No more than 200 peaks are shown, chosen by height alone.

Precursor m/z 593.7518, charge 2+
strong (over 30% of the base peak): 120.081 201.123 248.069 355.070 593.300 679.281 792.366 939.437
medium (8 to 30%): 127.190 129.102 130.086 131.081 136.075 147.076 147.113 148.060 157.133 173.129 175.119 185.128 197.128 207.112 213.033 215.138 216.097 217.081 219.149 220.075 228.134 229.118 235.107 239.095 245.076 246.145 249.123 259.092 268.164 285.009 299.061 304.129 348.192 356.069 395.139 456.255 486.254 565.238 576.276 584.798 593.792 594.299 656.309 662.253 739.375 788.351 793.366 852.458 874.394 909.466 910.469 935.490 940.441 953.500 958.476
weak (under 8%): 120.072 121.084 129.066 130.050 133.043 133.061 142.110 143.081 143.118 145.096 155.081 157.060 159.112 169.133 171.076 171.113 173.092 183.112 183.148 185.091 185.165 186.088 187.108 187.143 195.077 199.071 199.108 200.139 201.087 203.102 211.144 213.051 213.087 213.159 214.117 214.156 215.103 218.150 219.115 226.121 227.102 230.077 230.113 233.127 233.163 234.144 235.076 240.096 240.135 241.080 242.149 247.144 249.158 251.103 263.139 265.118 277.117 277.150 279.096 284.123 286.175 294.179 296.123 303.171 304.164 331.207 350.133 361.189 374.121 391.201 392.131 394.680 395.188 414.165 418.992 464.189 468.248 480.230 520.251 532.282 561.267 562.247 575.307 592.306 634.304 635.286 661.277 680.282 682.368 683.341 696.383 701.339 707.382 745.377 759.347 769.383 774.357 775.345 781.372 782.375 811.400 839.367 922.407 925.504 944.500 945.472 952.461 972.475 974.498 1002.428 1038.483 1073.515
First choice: SC(+57.02)FINTC(+57.02)ER
How sure: 99%
Elemental formula: C47H75N15O17S2 | Monoisotopic mass: 1185.4907 Da | Mass error: -1.4 ppm | Intensity explained: 29% | Bonds covered: 7 of 8 | Order not fixed by the main ion series: S1-C2
What each peak is:
120.081 → immonium F
121.084 → immonium F 13C
133.043 → immonium C(cam)
175.119 → y1+
220.075 → a2+
248.069 → b2+
304.164 → y2+
395.139 → b3+
464.189 → y3+
565.238 → y4+
661.277 → y5-H2O+
662.253 → y5-NH3+
679.281 → y5+
680.282 → y5+ 13C
774.357 → y6-H2O+
775.345 → y6-NH3+
792.366 → y6+
793.366 → y6+ 13C
922.407 → y7-NH3+
939.437 → y7+
940.441 → y7+ 13C

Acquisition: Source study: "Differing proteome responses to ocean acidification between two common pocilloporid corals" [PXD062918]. The sample material stems from Stylophora pistillata. Conditions of this sample: material: whole body tissue; treatment: seawater pCO2 ~480 ppm (control); time: 62 days; medium: seawater at 28 C; method: Q Exactive HF, label-free. Digestion was done with trypsin. Fragmentation method: HCD.